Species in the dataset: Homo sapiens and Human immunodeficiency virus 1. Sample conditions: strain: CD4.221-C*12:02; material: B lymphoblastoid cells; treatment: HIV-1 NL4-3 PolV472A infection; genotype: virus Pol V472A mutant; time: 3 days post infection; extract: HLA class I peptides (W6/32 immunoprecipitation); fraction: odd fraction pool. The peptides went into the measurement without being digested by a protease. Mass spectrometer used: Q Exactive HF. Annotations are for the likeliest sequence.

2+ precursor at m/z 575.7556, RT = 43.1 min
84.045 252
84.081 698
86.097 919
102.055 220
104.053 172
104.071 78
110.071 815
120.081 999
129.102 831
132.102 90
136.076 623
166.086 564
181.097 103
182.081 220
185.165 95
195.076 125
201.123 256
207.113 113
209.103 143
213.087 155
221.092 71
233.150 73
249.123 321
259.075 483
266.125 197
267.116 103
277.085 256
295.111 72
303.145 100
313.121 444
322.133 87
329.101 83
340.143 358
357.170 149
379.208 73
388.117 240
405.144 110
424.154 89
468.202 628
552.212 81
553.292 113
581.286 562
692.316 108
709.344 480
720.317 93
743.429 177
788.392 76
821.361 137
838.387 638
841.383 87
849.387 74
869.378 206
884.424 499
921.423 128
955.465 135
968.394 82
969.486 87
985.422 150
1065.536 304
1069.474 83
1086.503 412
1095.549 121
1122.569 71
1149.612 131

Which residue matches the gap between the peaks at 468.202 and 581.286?
Here the gap is 113.084, a match for leucine or isoleucine (L/I) with its residue mass of 113.084.

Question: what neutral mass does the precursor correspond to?
By the relation M = (m/z − 1.00728) × 2, M is 1149.497 Da.

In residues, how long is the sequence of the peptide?
It contains 9 residues.

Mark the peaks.
166.086  y1 +F
313.121  y2 +M(ox)
340.143  b3 +MAH
468.202  b4 +Q
581.286  b5 +I
709.344  b6 +Q
838.387  b7 +E
985.422  b8 +M(ox)
249.123  y2-CH4SO
295.111  y2-H2O
424.154  y3-H2O
552.212  y4-H2O
884.424  y7-CH4SO
955.465  y8-CH4SO
322.133  b3-H2O
692.316  b6-NH3
821.361  b7-NH3
921.423  b8-CH4SO
968.394  b8-NH3
553.292  a5
209.103  int. AH
259.075  int. EM(ox)-H2O
266.125  int. HQ
277.085  int. EM(ox)
379.208  int. HQI
405.144  int. QEM(ox)
84.045  Imm-E-H2O
86.097  Imm-L/I
102.055  Imm-E
104.053  Imm-M
110.071  Imm-H
120.081  Imm-F

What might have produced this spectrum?
MAHQIQEM(ox)F
Certainty: very strong

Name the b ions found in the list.
b3, b4, b5, b6, b7 and b8.

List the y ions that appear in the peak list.
y1 and y2.

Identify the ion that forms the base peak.
The peak at m/z 120.081 belongs to Imm-F, i.e. the immonium ion of phenylalanine.

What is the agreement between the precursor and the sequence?
+1.7 ppm, based on a calculated m/z of 575.7546.